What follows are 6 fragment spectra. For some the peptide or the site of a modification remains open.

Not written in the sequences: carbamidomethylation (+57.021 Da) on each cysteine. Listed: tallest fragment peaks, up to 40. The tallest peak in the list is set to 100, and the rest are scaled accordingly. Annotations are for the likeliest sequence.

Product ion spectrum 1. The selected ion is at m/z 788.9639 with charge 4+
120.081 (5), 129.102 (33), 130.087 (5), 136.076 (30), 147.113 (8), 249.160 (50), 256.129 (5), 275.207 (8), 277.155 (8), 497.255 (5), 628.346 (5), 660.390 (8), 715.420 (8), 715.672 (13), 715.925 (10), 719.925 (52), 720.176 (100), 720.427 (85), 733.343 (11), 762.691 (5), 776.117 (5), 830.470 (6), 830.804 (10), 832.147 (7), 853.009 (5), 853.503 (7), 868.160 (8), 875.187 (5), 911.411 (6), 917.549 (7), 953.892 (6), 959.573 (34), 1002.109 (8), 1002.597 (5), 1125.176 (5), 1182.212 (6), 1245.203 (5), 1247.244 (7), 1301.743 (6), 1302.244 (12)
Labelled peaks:
y(1): 147.113
y(2): 275.207
y(11)^2+: 660.390
y(17)^2+: 1002.109
y(19)^2+: 1125.176
y(21)^2+: 1247.244
y(25)^3+: 959.573
y(25)^4+: 719.925
b(2): 277.155
b(15)^2+: 853.009
b(16)^2+: 917.549
b(23)^2+: 1301.743
b(23)^3+: 868.160
y(1)-H2O: 129.102
y(1)-NH3: 130.087
b(13)-H2O^2+: 715.925
a(2): 249.160
internal-PGT: 256.129
internal-PGTKMI: 628.346
Imm-F: 120.081
Imm-Y: 136.076
y(25)^4+ iso1: 720.176
y(25)^4+ iso2: 720.427
b(15)^2+ iso1: 853.503
b(23)^2+ iso1: 1302.244
Proposed sequence: YIPGTKMIFVGIKKKEERADLIAYLKK (strong, 90%)
Formula: C148H246N36O37S | Mass error: +2.2 ppm

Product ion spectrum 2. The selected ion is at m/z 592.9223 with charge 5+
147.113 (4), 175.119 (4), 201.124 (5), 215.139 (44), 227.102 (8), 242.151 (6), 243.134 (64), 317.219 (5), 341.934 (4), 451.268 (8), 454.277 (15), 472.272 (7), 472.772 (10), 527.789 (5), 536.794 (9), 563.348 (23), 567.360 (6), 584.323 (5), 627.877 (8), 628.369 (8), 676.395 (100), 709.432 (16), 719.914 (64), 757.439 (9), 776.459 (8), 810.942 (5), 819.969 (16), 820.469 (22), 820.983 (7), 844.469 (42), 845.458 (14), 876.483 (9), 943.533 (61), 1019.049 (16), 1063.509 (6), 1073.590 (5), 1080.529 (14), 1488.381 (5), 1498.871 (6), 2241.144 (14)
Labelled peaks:
y(1): 175.119
y(6): 709.432
y(9)^2+: 563.348
y(10)^2+: 627.877
y(11)^2+: 676.395
y(11)^3+: 451.268
y(12)^2+: 719.914
y(13)^2+: 776.459
y(14)^2+: 819.969
b(2): 243.134
b(10): 1080.529
b(10)-NH3: 1063.509
a(2): 215.139
internal-LS: 201.124
internal-PE: 227.102
internal-QL: 242.151
y(14)^2+ iso1: 820.469
Proposed sequence: LQ[+0.9840]ELHLSSNGLESLSPEFLRPVPQLR (moderate, 65%); else LQELHLSSN[+0.9840]GLESLSPEFLRPVPQLR (very weak, 25%)
The peaks do not settle the modification site.

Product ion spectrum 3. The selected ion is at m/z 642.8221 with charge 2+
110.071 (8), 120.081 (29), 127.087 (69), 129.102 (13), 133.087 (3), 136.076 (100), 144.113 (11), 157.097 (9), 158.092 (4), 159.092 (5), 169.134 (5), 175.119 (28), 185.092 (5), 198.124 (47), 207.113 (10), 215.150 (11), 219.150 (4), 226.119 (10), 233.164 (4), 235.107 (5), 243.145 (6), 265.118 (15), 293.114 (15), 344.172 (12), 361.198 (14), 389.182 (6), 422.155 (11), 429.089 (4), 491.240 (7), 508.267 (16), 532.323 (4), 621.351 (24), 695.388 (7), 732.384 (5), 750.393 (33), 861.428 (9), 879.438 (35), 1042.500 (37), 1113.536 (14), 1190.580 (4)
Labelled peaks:
y(1): 175.119
y(2): 361.198
y(3): 508.267
y(4): 621.351
y(5): 750.393
y(6): 879.438
y(7): 1042.500
y(8): 1113.536
b(2): 243.145
y(1)-NH3: 158.092
y(2)-NH3: 344.172
y(3)-NH3: 491.240
y(5)-H2O: 732.384
y(6)-H2O: 861.428
b(2)-NH3: 226.119
b(3)-NH3: 389.182
a(1): 144.113
a(2): 215.150
internal-AY-CO: 207.113
internal-AY: 235.107
internal-YE-CO: 265.118
internal-YE: 293.114
internal-YEE: 422.155
Imm-F: 120.081
Imm-Y: 136.076
Imm-W: 159.092
Proposed sequence: [+43.0058]-KAYEELFWR (very strong, 99%)
Formula: C61H85N15O16 | Mass error: -0.2 ppm

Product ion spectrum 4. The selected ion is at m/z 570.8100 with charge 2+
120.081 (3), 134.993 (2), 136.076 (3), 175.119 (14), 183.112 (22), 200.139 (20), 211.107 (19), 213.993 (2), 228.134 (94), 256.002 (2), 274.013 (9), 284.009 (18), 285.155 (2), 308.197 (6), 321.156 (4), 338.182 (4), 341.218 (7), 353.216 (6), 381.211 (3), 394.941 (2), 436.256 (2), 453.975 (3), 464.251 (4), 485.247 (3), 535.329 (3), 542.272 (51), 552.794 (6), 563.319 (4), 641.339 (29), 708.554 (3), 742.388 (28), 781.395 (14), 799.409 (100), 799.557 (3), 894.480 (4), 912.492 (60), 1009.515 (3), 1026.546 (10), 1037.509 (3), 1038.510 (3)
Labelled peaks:
y(1): 175.119
y(2): 338.182
y(3): 485.247
y(4): 542.272
y(5): 641.339
y(6): 742.388
y(7): 799.409
y(8): 912.492
b(2): 228.134
b(3): 341.218
y(2)-NH3: 321.156
y(7)-H2O: 781.395
y(8)-H2O: 894.480
y(9)-NH3: 1009.515
b(2)-NH3: 211.107
b(4)-NH3: 381.211
a(2): 200.139
internal-NLG: 285.155
Imm-F: 120.081
Imm-Y: 136.076
Proposed sequence: LNLGTVGFYR via the M+1 peak (strong, 90%)
Formula: C53H82N14O14

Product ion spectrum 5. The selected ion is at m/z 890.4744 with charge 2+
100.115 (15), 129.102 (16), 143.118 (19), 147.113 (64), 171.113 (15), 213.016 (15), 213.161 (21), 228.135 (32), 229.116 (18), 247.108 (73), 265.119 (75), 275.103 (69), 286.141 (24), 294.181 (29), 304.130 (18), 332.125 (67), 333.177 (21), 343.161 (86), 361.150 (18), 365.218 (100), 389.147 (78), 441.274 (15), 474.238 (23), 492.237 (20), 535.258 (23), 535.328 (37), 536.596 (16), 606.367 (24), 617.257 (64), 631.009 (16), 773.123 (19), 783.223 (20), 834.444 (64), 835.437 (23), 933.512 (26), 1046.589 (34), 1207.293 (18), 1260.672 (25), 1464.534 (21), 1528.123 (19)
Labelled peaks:
y(1): 147.113
y(2): 294.181
y(3): 365.218
y(5): 535.328
y(6): 606.367
y(8): 834.444
y(9): 933.512
y(10): 1046.589
y(12): 1260.672
y(1)-H2O: 129.102
b(2)-H2O: 275.103
b(3)-H2O: 332.125
b(4)-H2O: 389.147
b(6)-H2O: 617.257
a(2): 265.119
internal-GL-CO: 143.118
internal-GL: 171.113
internal-VL: 213.161
internal-GGL: 228.135
internal-LD: 229.116
internal-GLD: 286.141
internal-GGLD: 343.161
internal-LDVL: 441.274
Proposed sequence: EYGGLDVLVNNAGIAFK (strong, 85%); else EYGGLN[+0.9840]VLVNNAAVAFK (very weak, 5%)
More than one peptide fits the precursor and some of the fragments.
Formula: C81H126N20O25 | Mass error: +7.8 ppm

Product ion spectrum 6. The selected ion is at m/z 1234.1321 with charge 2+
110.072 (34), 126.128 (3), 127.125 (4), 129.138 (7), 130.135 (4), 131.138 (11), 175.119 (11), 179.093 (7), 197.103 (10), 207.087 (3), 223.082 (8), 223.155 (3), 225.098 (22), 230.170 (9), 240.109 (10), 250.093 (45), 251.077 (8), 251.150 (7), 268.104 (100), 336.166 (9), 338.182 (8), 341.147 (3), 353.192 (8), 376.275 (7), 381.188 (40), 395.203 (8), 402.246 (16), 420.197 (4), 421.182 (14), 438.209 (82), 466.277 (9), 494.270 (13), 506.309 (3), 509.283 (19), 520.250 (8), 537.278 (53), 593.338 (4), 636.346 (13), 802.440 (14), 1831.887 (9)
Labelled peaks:
y(1): 175.119
y(3): 402.246
y(7): 802.440
b(2): 268.104
b(3): 381.188
b(4): 438.209
b(5): 537.278
b(6): 636.346
b(2)-H2O: 250.093
b(4)-H2O: 420.197
a(2): 240.109
a(3): 353.192
a(5): 509.283
internal-HI-CO: 223.155
internal-HI: 251.150
internal-PQD: 341.147
Imm-H: 110.072
Proposed sequence: [+43.0058]-SHIGVVPQDTVLFNDTIADNIR (strong, 90%)
Formula: C107H171N31O36 | Mass error: -0.3 ppm

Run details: The sample under study is from Homo sapiens. The protein sample was treated with trypsin for digestion. Ion dissociation was performed by HCD.